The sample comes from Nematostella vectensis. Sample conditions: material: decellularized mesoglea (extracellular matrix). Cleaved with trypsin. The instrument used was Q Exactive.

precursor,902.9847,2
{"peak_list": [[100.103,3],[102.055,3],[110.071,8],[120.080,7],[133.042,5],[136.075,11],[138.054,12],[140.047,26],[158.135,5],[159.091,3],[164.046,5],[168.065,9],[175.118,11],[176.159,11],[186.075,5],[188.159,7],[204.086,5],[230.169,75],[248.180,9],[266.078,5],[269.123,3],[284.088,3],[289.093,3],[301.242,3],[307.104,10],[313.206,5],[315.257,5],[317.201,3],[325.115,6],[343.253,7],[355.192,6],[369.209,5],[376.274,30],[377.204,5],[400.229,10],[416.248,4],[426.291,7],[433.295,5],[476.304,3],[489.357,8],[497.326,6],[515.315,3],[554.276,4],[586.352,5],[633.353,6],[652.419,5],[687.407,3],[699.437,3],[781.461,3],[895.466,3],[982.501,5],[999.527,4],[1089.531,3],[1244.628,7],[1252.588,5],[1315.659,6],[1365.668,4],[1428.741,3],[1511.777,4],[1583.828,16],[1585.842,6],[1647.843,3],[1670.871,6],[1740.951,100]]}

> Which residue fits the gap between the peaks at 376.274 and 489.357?
The two peaks differ by 113.083; this matches leucine or isoleucine (L/I), residue mass 113.084.

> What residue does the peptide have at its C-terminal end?
K, that is, lysine.

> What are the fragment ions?
102.06 → imm. E
136.08 → imm. Y
159.09 → imm. W
230.17 → intact tag
376.27 → y(1)
377.20 → b(1)
426.29 → b(2)-CH4SO
489.36 → y(2)
497.33 → b(3)-CH4SO
652.42 → y(3)
781.46 → y(4)
982.50 → y(5)-NH3
999.53 → y(5)
1089.53 → b(8)-CH4SO
1244.63 → y(8)
1315.66 → y(9)
1428.74 → y(10)

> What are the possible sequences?
[+229.1629]-M[+15.9949]LAGSTW[+31.9898]EYLK[+229.1629]
Est. probability: 90%

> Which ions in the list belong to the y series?
y1, y2, y3, y4, y5, y8, y9 and y10.

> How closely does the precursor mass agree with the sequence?
The m/z calculates to 902.9814, so the error is +3.6 ppm.

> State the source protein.
ADF-H domain-containing protein (NEMVEDRAFT_v1g236760, A7RYS8), residues 117 to 127.